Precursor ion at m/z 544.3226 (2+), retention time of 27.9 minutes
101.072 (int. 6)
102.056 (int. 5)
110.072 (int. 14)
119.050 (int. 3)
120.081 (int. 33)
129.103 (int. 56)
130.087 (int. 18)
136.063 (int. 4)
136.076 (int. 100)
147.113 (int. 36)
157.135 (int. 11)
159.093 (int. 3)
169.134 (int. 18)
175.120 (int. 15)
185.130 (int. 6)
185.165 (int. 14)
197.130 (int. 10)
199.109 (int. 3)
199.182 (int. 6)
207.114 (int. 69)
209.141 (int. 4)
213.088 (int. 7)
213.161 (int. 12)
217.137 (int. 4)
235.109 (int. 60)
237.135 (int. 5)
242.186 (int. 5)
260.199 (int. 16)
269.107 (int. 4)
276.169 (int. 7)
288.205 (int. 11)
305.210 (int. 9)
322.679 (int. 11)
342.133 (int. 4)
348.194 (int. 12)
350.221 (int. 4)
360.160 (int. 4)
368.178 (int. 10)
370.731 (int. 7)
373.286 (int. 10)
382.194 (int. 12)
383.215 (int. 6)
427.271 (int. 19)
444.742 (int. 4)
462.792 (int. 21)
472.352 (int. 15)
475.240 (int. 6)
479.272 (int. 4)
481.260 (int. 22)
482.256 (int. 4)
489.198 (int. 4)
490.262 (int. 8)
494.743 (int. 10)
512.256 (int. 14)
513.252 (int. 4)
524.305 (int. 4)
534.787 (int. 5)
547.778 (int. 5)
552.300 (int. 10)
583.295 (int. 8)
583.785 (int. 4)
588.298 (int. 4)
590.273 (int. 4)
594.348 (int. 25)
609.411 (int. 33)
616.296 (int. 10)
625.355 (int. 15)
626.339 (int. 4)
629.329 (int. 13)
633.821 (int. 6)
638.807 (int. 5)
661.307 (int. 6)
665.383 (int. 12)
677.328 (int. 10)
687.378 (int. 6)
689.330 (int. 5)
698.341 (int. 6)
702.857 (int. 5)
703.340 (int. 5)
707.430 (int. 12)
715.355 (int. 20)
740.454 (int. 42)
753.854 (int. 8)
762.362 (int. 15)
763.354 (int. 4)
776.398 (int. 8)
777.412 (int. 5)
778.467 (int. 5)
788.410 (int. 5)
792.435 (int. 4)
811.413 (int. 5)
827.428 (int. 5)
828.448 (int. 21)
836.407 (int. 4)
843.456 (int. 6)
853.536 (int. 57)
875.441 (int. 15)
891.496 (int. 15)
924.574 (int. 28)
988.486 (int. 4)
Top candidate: YALMHVILK
Est. probability: 99%
Elemental formula: C52H86N12O11S | Calculated monoisotopic mass: 1086.6260 Da | Precursor mass error: +4.3 ppm | Share of listed intensity explained: 61% | Observed mass: 1086.631 Da | Cleavage: one end was not made by the enzyme
Assigned peaks: {"147.113": "y(1)", "260.199": "y(2)", "373.286": "y(3)", "472.352": "y(4)", "609.411": "y(5)", "305.210": "y(5)^2", "740.454": "y(6)", "370.731": "y(6)^2", "853.536": "y(7)", "427.271": "y(7)^2", "924.574": "y(8)", "462.792": "y(8)^2", "235.109": "b(2)", "348.194": "b(3)", "616.296": "b(5)", "715.355": "b(6)", "828.448": "b(7)", "129.103": "y(1)-H2O", "130.087": "y(1)-NH3", "242.186": "y(2)-H2O", "207.114": "a(2)", "588.298": "a(5)", "157.135": "int AL-CO", "185.130": "int AL", "185.165": "int VI-CO", "209.141": "int HV-CO", "213.161": "int VI", "237.135": "int HV", "269.107": "int MH", "350.221": "int HVI", "368.178": "int MHV", "382.194": "int LMH", "481.260": "int LMHV", "110.072": "immonium H", "136.076": "immonium Y"}

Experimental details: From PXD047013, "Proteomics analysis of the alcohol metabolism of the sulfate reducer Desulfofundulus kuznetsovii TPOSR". Species: Desulfofundulus sp. TPOSR. Conditions of this sample: strain: TPOSR (DSM 110707); genome: GCF_011393055.1; material: cells; treatment: lactate (20 mM) as electron donor; time: mid-exponential phase. Protein cleavage by trypsin. MS2 spectra: HCD, acquired on Orbitrap Exploris 480.